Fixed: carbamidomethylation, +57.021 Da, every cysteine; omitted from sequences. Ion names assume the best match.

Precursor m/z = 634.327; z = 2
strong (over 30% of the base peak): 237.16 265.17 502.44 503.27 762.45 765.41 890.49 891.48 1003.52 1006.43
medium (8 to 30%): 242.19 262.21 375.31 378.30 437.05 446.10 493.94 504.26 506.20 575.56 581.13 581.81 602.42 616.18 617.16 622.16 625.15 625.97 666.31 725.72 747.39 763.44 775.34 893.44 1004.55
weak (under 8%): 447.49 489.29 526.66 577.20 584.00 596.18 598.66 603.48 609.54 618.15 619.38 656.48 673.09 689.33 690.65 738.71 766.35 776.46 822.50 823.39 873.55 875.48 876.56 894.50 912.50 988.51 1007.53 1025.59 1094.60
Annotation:
262.21: y(2) +SR
375.31: y(3) +I
602.42: y(6) +VGA
762.45: y(7) +C
890.49: y(8) +Q
1003.52: y(9) +I
502.44: y(9)++
584.00: y(10)++ +Y
265.17: b(2) +TY
378.30: b(3) +I
506.20: b(4) +Q
666.31: b(5) +C
765.41: b(6) +V
822.50: b(7) +G
893.44: b(8) +A
1006.43: b(9) +I
873.55: y(8)-NH3
489.29: b(4)-NH3
747.39: b(6)-H2O
875.48: b(8)-H2O
876.56: b(8)-NH3
988.51: b(9)-H2O
237.16: a(2)
603.48: y(6) M+1
763.44: y(7) M+1
766.35: b(6) M+1
823.39: b(7) M+1
891.48: y(8) M+1
894.50: b(8) M+1
1004.55: y(9) M+1
1007.53: b(9) M+1
Best hit: TYIQCVGAISR (firm, 99%)
Molecular formula: C54H90N16O17S
Intensity explained: 62%
Backbone bonds with an ion: 9 of 10
Neutral mass: 1266.639 Da

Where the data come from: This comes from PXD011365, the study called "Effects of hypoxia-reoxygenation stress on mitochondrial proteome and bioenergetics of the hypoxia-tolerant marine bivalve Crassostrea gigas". Sampled organism(s): Magallana gigas. The sample: material: gill mitochondria; extract: phosphoprotein-enriched mitochondrial proteins. The proteins were cleaved with trypsin. Low-resolution MS/MS; allow 0.5 m/z on fragment masses.